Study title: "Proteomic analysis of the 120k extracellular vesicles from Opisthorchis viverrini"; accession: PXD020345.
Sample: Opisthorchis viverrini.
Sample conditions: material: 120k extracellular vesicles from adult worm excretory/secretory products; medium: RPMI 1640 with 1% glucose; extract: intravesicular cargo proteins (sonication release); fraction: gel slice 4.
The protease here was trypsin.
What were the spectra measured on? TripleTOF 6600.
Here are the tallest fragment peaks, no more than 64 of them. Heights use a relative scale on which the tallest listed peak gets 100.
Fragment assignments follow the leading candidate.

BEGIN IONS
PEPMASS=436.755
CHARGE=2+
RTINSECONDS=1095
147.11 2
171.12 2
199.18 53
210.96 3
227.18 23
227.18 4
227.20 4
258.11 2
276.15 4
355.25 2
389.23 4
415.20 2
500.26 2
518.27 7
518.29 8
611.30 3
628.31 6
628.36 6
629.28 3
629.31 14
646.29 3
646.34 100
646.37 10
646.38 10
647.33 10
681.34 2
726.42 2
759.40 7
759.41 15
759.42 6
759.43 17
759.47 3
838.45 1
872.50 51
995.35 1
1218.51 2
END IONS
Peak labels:
y1	147.11
y2	276.15
y3	389.23
y4	518.29
y5	646.34
y6	759.43
b2	227.18
b6	726.42
y4-H2O	500.26
y5-H2O	628.31
y5-NH3	629.31
a2	199.18
p	872.50
int QE	258.11
Proposed sequence: LIQELEK
Estimated confidence: confident, 99%
Modifications: none; Elemental formula: C39H69N9O13; Calculated mass: 871.5015 Da; Share of listed intensity explained: 73%; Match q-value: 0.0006; Protein match: Prominin (X801_06875, A0A1S8WS79); Position in protein: 477-483; Species: Opisthorchis viverrini; Order taken from the database: none